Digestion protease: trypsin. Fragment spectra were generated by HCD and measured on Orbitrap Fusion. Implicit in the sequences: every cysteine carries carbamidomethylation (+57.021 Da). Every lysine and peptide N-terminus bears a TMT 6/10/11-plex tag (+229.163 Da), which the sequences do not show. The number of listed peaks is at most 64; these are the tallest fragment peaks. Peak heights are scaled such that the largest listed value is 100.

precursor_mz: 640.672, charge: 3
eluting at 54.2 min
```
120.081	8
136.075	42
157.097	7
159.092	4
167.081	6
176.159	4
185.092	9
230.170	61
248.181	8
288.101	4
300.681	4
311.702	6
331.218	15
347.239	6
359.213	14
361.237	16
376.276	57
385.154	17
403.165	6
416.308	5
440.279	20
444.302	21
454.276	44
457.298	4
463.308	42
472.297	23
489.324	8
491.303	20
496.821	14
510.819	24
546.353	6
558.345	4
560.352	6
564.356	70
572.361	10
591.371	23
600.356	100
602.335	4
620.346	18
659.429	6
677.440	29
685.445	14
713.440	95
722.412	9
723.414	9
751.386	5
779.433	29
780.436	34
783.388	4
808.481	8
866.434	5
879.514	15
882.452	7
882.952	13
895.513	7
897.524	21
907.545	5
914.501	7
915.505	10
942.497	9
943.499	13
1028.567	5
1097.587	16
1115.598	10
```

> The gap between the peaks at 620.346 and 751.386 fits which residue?
Gap 131.040: methionine (M), residue mass 131.040.

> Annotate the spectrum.
376.276: y1 +K; 491.303: y2 +D; 620.346: y3 +E; 751.386: y4 +M; 331.218: b1 +T; 444.302: b2 +I; 591.371: b3 +F; 722.412: b4 +M; 779.433: b5 +G; 942.497: b6 +Y; 602.335: y3-H2O; 416.308: a2; 914.501: a6; 120.081: F immonium; 136.075: Y immonium; 230.170: cleaved tag

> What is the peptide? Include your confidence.
TIFMGYLNMEDK
Match confidence: 0.99

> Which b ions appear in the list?
b1, b2, b3, b4, b5 and b6.

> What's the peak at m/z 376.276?
What appears at m/z 376.276 is y1, namely the last residue (K), charge 1+.